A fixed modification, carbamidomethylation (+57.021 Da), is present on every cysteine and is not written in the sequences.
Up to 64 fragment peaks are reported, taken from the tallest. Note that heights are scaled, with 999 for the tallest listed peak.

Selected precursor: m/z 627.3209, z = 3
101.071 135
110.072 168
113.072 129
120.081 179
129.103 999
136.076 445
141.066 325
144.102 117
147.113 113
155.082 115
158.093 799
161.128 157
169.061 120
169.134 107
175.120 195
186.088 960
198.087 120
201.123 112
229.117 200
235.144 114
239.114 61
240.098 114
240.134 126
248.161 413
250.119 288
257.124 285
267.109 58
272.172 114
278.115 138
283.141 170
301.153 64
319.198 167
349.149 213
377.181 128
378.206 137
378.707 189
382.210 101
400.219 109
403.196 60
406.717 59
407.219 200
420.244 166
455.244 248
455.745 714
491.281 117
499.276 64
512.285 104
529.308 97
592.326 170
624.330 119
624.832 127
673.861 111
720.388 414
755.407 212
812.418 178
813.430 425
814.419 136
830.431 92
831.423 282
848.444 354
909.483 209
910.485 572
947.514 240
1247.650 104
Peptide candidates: unassigned
Observed mass: 1878.941 Da

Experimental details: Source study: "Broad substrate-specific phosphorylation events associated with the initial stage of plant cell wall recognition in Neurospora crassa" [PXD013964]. Derived from Neurospora crassa. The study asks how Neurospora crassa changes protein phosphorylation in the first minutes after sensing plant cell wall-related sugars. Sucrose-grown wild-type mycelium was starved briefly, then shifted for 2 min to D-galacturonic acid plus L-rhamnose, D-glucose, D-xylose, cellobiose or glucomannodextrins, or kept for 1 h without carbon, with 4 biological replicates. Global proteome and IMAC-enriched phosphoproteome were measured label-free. Sample details: strain: FGSC 2489; genotype: wild type; medium: Vogel's salts, pre-grown on 2% sucrose; treatment: D-galacturonic acid + L-rhamnose; dose: 1 mM each; time: 2 minute. The proteins underwent trypsin digestion. Instrument for these spectra: Q Exactive.